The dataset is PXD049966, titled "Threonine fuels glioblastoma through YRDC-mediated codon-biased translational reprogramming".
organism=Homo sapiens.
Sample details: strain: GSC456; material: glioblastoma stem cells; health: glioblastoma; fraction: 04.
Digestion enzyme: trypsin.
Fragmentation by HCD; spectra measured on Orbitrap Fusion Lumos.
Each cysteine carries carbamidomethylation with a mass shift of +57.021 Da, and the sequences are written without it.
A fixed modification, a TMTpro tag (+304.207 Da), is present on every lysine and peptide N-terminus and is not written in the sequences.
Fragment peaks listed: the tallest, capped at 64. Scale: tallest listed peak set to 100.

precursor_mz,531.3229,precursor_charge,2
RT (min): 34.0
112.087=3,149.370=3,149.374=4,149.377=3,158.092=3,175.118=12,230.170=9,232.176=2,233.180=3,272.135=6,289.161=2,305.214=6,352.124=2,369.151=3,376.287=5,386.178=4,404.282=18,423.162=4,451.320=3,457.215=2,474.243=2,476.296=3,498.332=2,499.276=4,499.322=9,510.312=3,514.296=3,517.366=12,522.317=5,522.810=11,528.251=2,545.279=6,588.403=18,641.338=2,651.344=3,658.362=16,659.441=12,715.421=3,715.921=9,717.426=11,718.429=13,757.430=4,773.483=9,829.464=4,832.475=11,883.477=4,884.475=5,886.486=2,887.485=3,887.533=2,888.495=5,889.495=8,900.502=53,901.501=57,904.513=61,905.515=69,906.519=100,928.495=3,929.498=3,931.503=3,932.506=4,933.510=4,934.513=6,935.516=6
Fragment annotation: 588.403 [b3], 404.282 [b1], 658.362 [y6], 659.441 [b4], 175.118 [y1], 517.366 [b2], 522.810 [precursor-NH3++], 773.483 [b5], 305.214 [intact tag], 545.279 [y5], 272.135 [y2-NH3], 522.317 [precursor-H2O++], 376.287 [a1], 386.178 [y3-NH3], 158.092 [y1-NH3], 112.087 [immonium R-NH3], 887.533 [b6], 474.243 [y4], 528.251 [y5-NH3], 289.161 [y2], 457.215 [y4-NH3], 641.338 [y6-NH3]
Ranked matches:
1. VIAANNR - 0.99
PTMs: only the fixed ones; Monoisotopic mass: 1060.6314 Da; Precursor mass error: -0.1 ppm; Intensity explained: 24%; Backbone bonds with an ion: 6 of 6; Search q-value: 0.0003; Protein match: Inositol monophosphatase 1 (IMPA1, P29218); Stretches of unproven order: none